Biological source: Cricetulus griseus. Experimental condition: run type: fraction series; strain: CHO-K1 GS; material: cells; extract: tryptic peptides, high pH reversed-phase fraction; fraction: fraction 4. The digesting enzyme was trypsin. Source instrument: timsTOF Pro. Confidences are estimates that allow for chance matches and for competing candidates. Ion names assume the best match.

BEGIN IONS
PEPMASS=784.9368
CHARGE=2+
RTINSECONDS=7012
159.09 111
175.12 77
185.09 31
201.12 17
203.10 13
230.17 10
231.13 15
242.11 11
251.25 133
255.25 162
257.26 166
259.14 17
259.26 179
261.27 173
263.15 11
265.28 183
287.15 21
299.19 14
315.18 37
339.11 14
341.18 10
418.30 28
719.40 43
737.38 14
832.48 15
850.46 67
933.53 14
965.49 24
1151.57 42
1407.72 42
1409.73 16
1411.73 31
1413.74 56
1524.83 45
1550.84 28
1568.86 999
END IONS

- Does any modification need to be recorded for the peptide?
  Yes. To report: a TMTpro tag on the N-terminus.

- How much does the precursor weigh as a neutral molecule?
  1567.859 Da, obtained as 2 × (m/z − 1.00728).

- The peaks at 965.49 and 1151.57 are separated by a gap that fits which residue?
  Gap: 186.08 | Match: tryptophan (W) | Residue mass: 186.08

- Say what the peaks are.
  * 175.12 = y1
* 737.38 = y7
* 850.46 = y8
* 965.49 = y9
* 1151.57 = y10
* 418.30 = b1
* 719.40 = b3
* 832.48 = b4
* 933.53 = b5
* 259.14 = y2-NH3
* 1568.86 = p
* 159.09 = immonium W

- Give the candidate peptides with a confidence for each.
  [+304.2071]-LWDLTTGTTTR (prob. 0.99)

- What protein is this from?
  Small ribosomal subunit protein RACK1 (Rack1, A0A8C2MBB0), residues 89 to 99 (other genes whose proteins hold it: 1).

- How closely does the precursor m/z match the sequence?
  The error is +3.8 ppm relative to the theoretical m/z of 784.9338.

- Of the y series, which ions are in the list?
  y1, y7, y8, y9 and y10.